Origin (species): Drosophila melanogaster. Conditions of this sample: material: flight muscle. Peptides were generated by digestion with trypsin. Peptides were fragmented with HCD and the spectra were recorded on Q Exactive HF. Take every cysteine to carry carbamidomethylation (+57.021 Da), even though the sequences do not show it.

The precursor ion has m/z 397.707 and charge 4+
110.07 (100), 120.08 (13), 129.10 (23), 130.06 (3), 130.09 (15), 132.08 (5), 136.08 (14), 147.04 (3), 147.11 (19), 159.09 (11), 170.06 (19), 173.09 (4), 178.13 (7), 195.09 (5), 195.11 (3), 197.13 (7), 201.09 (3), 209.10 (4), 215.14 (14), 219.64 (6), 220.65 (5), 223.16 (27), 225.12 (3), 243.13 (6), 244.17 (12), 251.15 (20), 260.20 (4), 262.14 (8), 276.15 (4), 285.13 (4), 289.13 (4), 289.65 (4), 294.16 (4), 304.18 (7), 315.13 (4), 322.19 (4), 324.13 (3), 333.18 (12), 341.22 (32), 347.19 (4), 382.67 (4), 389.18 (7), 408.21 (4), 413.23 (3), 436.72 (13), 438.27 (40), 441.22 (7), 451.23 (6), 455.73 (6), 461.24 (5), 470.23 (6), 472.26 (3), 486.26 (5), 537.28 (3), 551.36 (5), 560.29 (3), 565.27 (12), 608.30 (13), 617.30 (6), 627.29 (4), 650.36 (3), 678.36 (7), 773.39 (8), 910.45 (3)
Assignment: HIAENIHGVFHADK [very strong]
PTMs: none | Formula: C71H106N22O20 | Theoretical neutral mass: 1586.7954 Da | Explained intensity: 58% | Backbone bonds with an ion: 12 of 13 | From protein: Stretchin-Mlck, isoform R (Strn-Mlck, A1ZA73) | Location: 1164-1177 | Species: Drosophila melanogaster | Termini: one end was not made by the enzyme | Order not shown by the fragments: H1-I2
Peak identities: 110.07 [H immonium], 120.08 [F immonium], 129.10 [y1-H2O+], 130.09 [y1-NH3+], 147.11 [y1+], 173.09 [int(AE-CO)], 195.09 [int(HG)], 201.09 [int(AE)], 209.10 [int(HA)], 223.16 [a2+], 251.15 [b2+], 262.14 [y2+], 285.13 [int(FH)], 294.16 [int(HGV)], 315.13 [int(AEN)], 322.19 [b3+], 324.13 [int(HAD)], 333.18 [y3+], 408.21 [b7++], 436.72 [b8++], 441.22 [int(HGVF)], 451.23 [b4+], 455.73 [y8++], 470.23 [y4+], 486.26 [b9++], 537.28 [a5+], 560.29 [y10-H2O++], 565.27 [b5+], 617.30 [y5+], 678.36 [b6+], 773.39 [y7+], 910.45 [y8+]